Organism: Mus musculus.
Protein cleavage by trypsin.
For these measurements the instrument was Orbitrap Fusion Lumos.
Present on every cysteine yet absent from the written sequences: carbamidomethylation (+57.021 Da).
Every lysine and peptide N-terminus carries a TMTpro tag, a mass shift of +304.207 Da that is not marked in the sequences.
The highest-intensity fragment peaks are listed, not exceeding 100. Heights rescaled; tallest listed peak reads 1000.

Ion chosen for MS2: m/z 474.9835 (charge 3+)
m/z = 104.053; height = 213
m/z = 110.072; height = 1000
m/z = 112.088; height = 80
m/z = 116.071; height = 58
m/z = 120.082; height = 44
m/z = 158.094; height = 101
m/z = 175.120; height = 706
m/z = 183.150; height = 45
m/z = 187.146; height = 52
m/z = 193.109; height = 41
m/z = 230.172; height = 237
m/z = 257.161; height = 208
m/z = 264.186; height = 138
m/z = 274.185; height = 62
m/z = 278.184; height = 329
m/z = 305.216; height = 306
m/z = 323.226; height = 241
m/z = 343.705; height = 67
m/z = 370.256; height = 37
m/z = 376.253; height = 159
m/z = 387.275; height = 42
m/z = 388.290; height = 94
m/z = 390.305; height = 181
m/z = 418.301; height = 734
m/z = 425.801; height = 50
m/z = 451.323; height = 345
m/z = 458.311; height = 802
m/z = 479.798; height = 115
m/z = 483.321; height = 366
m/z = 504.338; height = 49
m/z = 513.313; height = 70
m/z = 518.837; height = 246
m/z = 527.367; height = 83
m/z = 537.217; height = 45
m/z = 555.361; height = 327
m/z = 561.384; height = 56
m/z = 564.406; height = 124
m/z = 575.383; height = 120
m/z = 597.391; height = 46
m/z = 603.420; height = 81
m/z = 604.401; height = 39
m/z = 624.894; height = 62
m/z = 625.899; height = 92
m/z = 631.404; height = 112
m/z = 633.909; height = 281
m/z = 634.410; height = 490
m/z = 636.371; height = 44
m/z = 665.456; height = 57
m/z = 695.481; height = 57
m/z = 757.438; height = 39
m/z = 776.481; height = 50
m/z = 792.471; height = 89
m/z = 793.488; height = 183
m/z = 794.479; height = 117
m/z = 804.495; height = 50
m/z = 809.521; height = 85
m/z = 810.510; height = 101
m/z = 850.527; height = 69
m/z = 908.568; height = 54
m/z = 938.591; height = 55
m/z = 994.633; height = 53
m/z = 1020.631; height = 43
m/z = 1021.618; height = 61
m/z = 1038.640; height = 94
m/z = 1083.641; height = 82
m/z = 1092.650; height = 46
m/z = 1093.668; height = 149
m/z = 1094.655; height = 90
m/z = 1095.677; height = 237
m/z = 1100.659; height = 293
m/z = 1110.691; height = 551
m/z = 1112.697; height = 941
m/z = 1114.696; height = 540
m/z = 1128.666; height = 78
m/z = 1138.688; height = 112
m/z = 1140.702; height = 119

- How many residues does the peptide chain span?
  Residues: 7.

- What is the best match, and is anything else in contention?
  LKDALVR - very strong

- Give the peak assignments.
  458.311  y_4
418.301  b_1
175.120  y_1
483.321  b_3^2
305.216  tag ion
518.837  b_4^2
257.161  y_2-17
390.305  a_1
575.383  b_5^2
158.094  y_1-17
112.088  immonium R-17
274.185  y_2
425.801  b_2^2
387.275  y_3

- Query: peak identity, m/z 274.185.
  Peak m/z 274.185 -> y_2: the last 2 residues (VR), charge 1+.